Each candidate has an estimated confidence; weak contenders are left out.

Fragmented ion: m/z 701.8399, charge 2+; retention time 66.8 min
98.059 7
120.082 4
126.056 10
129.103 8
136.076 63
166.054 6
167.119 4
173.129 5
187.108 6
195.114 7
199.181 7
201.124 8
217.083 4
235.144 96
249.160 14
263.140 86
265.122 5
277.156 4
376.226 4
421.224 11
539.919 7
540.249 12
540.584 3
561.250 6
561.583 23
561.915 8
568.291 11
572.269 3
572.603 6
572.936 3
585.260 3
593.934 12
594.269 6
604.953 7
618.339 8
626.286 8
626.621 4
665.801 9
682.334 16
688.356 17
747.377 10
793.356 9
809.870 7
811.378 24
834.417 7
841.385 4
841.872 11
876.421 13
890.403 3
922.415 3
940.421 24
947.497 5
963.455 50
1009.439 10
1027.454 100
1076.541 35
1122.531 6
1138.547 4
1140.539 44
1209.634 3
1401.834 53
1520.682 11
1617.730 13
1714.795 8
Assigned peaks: 166.05 = y1 | 265.12 = y2 | 421.22 = y3 | 568.29 = y4 | 682.33 = y5 | 811.38 = y6 | 940.42 = y7 | 1027.45 = y8 | 1140.54 = y9 | 263.14 = b2 | 376.23 = b3 | 1138.55 = b9 | 201.12 = y2-CH4SO | 618.34 = y5-CH4SO | 747.38 = y6-CH4SO | 876.42 = y7-CH4SO | 922.42 = y7-H2O | 963.46 = y8-CH4SO | 1009.44 = y8-H2O | 1076.54 = y9-CH4SO | 1122.53 = y9-H2O | 235.14 = a2 | 217.08 = internal-SE | 249.16 = internal-YI-CO | 277.16 = internal-YI | 120.08 = F immonium | 136.08 = Y immonium
Ranking:
  VYISEENFRVM(ox), 99%
Mods: oxidation on M11
Molecular formula: C62H95N15O20S
Calculated monoisotopic mass: 1401.6599 Da
Mass error: +3.8 ppm
Intensity explained: 67%
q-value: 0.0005
Species: Homo sapiens
Measured neutral mass: 1401.665 Da

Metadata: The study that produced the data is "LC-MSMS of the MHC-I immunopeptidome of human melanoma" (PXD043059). Material from Homo sapiens was analysed. Recorded for this sample: extract: MHC class I immunoprecipitated peptides. These peptides were analyzed without prior protease digestion. Acquisition was done on orbitrap.